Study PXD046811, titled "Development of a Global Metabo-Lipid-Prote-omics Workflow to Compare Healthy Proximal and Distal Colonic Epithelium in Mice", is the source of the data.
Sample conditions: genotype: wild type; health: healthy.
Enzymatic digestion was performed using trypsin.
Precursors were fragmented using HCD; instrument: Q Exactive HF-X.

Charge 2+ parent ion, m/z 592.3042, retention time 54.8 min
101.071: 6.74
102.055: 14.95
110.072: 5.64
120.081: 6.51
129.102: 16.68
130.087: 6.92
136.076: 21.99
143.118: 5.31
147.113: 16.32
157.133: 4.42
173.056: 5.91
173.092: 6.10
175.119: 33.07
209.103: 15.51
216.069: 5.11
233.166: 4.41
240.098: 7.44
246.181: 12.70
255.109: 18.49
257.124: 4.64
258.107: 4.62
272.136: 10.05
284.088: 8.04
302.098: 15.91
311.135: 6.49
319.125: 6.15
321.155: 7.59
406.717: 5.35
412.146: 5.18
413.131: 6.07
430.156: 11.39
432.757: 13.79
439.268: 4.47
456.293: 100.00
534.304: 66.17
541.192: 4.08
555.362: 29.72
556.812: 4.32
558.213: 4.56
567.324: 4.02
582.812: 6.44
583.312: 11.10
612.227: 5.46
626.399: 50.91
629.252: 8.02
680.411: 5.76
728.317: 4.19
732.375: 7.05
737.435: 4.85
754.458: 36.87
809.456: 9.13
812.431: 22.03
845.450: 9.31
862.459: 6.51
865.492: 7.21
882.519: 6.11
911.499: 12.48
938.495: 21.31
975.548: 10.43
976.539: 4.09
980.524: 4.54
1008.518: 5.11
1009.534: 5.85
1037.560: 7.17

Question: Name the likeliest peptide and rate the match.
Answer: N[Deamidated]GEQQAVPALR (0.98)

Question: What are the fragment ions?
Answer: 101.071 (immonium Q) | 102.055 (immonium E) | 173.056 (b2) | 175.119 (y1) | 240.098 (EQ-18 internal) | 257.124 (QQ internal) | 258.107 (EQ internal) | 284.088 (b3-18) | 302.098 (b3) | 412.146 (b4-18) | 413.131 (b4-17) | 430.156 (b4) | 439.268 (y4-17) | 456.293 (y4) | 541.192 (b5-17) | 555.362 (y5) | 558.213 (b5) | 612.227 (b6-17) | 626.399 (y6) | 629.252 (b6) | 728.317 (b7) | 737.435 (y7-17) | 754.458 (y7) | 865.492 (y8-17) | 882.519 (y8)

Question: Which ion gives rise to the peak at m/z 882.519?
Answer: You are looking at y8 at m/z 882.519, which corresponds to the last 8 residues (QQAVPALR), charge 1+.

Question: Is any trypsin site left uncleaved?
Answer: No missed cleavages.

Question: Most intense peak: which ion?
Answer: m/z 456.293: y4, the last 4 residues (PALR), charge 1+.